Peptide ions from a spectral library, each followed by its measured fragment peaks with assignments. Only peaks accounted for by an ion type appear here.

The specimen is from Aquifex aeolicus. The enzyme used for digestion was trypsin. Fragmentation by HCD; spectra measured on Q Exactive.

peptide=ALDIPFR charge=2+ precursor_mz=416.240
MZ 157.134 | int 83 | assignment a2+
MZ 158.093 | int 2 | assignment y1-NH3+
MZ 175.119 | int 20 | assignment y1+
MZ 185.129 | int 27 | assignment b2+
MZ 201.123 | int 11 | assignment int(LD-CO)
MZ 217.134 | int 4 | assignment int(PF-CO)
MZ 229.117 | int 6 | assignment int(LD)
MZ 245.127 | int 3 | assignment int(PF)
MZ 300.155 | int 31 | assignment b3+
MZ 305.161 | int 2 | assignment y2-NH3+
MZ 322.190 | int 2 | assignment y2+
MZ 401.229 | int 3 | assignment y3-H2O+
MZ 402.213 | int 16 | assignment y3-NH3+
MZ 419.240 | int 68 | assignment y3+
MZ 515.296 | int 2 | assignment y4-NH3+
MZ 532.325 | int 49 | assignment y4+
MZ 629.342 | int 2 | assignment y5-H2O+
MZ 630.326 | int 2 | assignment y5-NH3+
MZ 647.351 | int 100 | assignment y5+
MZ 760.438 | int 3 | assignment y6+
Assignment confidence: 0.99

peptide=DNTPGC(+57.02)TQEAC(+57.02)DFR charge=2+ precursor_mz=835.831
MZ 175.120 | int 19 | assignment y1+
MZ 230.078 | int 31 | assignment b2+
MZ 322.188 | int 46 | assignment y2+
MZ 668.283 | int 15 | assignment y5+
MZ 670.770 | int 100 | assignment y11++
MZ 797.327 | int 23 | assignment y6+
MZ 925.378 | int 20 | assignment y7+
MZ 1026.438 | int 17 | assignment y8+
MZ 1027.438 | int 18 | assignment y8+ isotope
MZ 1186.463 | int 20 | assignment y9+
MZ 1340.538 | int 82 | assignment y11+
Assignment confidence: 0.99

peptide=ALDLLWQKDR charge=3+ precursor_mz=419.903
MZ 157.133 | int 94 | assignment a2+
MZ 159.091 | int 24 | assignment W immonium
MZ 175.119 | int 26 | assignment y1+
MZ 185.128 | int 17 | assignment b2+
MZ 199.180 | int 5 | assignment int(LL-CO)
MZ 201.123 | int 55 | assignment int(LD-CO)
MZ 227.176 | int 4 | assignment int(LL)
MZ 229.118 | int 47 | assignment int(LD)
MZ 290.146 | int 10 | assignment y2+
MZ 342.202 | int 19 | assignment int(LDL)
MZ 358.177 | int 4 | assignment y5-NH3++
MZ 366.692 | int 21 | assignment y5++
MZ 418.241 | int 16 | assignment y3+
MZ 423.235 | int 34 | assignment y6++
MZ 479.778 | int 18 | assignment y7++
MZ 528.286 | int 12 | assignment y4-H2O+
MZ 529.274 | int 10 | assignment y4-NH3+
MZ 537.290 | int 41 | assignment y8++
MZ 546.300 | int 39 | assignment y4+
MZ 593.831 | int 8 | assignment y9++
MZ 732.378 | int 100 | assignment y5+
MZ 845.461 | int 39 | assignment y6+
Assignment confidence: 0.99

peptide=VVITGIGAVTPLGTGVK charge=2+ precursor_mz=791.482
MZ 171.149 | int 19 | assignment a2+
MZ 199.144 | int 39 | assignment b2+
MZ 215.139 | int 9 | assignment int(IT)
MZ 254.149 | int 6 | assignment int(ITG-H2O)
MZ 272.160 | int 8 | assignment int(ITG)
MZ 303.202 | int 3 | assignment y3+
MZ 312.228 | int 9 | assignment b3+
MZ 314.207 | int 3 | assignment int(VIT)
MZ 329.182 | int 3 | assignment int(TGIG)
MZ 371.228 | int 11 | assignment int(VITG)
MZ 385.243 | int 3 | assignment int(ITGI)
MZ 413.275 | int 6 | assignment b4+
MZ 452.287 | int 10 | assignment b5-H2O+
MZ 461.271 | int 9 | assignment y5+
MZ 470.297 | int 21 | assignment b5+
MZ 555.387 | int 4 | assignment a6+
MZ 583.384 | int 5 | assignment b6+
MZ 671.408 | int 41 | assignment y7+
MZ 711.439 | int 4 | assignment b8+
MZ 772.455 | int 32 | assignment y8+
MZ 782.477 | int 3 | assignment prec-H2O++
MZ 871.523 | int 26 | assignment y9+
MZ 942.560 | int 20 | assignment y10+
MZ 981.573 | int 4 | assignment y11-H2O+
MZ 999.582 | int 100 | assignment y11+
MZ 1112.666 | int 16 | assignment y12+
MZ 1169.688 | int 34 | assignment y13+
MZ 1270.735 | int 30 | assignment y14+
MZ 1383.818 | int 9 | assignment y15+
Assignment confidence: 0.99

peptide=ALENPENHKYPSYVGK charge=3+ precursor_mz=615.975
MZ 157.134 | int 100 | assignment a2+
MZ 185.128 | int 48 | assignment b2+
MZ 204.135 | int 31 | assignment y2+
MZ 303.203 | int 17 | assignment y3+
MZ 553.295 | int 8 | assignment y5+
MZ 650.350 | int 33 | assignment y6+
MZ 700.843 | int 9 | assignment y12-H2O++
MZ 701.347 | int 13 | assignment y12-NH3++
MZ 709.856 | int 68 | assignment y12++
MZ 758.376 | int 12 | assignment y13-NH3++
MZ 766.875 | int 35 | assignment y13++
MZ 813.417 | int 11 | assignment y7+
MZ 822.395 | int 18 | assignment y14-H2O++
MZ 822.900 | int 22 | assignment y14-NH3++
MZ 831.403 | int 38 | assignment y14++
MZ 831.910 | int 46 | assignment y14++ isotope
Assignment confidence: 0.99